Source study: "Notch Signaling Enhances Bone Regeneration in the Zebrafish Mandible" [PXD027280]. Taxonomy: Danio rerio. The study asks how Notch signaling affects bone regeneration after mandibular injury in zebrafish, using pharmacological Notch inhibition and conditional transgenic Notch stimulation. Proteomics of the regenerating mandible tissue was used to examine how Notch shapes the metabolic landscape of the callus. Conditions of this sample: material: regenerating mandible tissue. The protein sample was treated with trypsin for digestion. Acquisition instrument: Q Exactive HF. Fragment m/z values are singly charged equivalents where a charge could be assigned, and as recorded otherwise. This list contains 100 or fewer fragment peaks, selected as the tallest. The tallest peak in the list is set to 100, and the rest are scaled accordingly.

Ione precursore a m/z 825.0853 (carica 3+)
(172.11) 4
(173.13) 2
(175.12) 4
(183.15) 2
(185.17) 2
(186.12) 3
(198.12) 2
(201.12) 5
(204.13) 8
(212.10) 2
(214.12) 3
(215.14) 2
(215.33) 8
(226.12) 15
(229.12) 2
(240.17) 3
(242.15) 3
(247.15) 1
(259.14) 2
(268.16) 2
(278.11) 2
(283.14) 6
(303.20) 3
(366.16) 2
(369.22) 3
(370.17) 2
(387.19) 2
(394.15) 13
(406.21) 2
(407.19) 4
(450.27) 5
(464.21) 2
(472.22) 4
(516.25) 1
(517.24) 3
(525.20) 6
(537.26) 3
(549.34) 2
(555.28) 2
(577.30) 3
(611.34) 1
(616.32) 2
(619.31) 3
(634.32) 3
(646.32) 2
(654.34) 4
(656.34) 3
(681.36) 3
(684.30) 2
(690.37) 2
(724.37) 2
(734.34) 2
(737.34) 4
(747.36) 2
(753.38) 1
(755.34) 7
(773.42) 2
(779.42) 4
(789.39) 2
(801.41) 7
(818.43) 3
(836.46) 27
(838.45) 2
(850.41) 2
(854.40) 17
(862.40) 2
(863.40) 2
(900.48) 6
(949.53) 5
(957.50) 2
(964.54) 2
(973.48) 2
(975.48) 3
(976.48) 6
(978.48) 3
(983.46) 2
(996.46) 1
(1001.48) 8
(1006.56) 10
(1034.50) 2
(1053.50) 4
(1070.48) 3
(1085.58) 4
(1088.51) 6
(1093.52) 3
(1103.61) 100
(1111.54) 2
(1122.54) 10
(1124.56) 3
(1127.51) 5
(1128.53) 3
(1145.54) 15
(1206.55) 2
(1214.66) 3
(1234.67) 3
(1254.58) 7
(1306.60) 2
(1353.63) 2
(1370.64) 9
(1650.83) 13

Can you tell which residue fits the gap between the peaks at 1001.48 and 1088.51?
With a residue mass of 87.03, serine (S) matches the gap of 87.03.

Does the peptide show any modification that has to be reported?
Nope.

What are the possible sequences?
1) YGGPPPDAVFSGPQPGIGTEVFVGK, probability 0.99

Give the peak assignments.
  204.13 y2 +GK
  303.20 y3 +V
  450.27 y4 +F
  549.34 y5 +V
  836.46 y8 +GTE
  949.53 y9 +I
  1006.56 y10 +G
  1103.61 y11 +P
  278.11 b3 +YGG
  472.22 b5 +PP
  684.30 b7 +PD
  755.34 b8 +A
  854.40 b9 +V
  1001.48 b10 +F
  1088.51 b11 +S
  1145.54 b12 +G
  1370.64 b14 +PQ
  186.12 y2-H2O
  1214.66 y12-NH3
  801.41 y16-H2O^2+
  737.34 b8-H2O
  983.46 b10-H2O
  1070.48 b11-H2O
  1127.51 b12-H2O
  1353.63 b14-NH3
  973.48 a10
  198.12 int(PQ-CO)
  201.12 int(EV-CO)
  212.10 int(GGP)
  226.12 int(PQ)
  229.12 int(EV)
  247.15 int(VF)
  268.16 int(PGI)
  283.14 int(GPQ)
  370.17 int(SGPQ)
  387.19 int(GTEV)
  407.19 int(PPPD)
  555.28 int(PGIGTE)
  577.30 int(PPPDAV)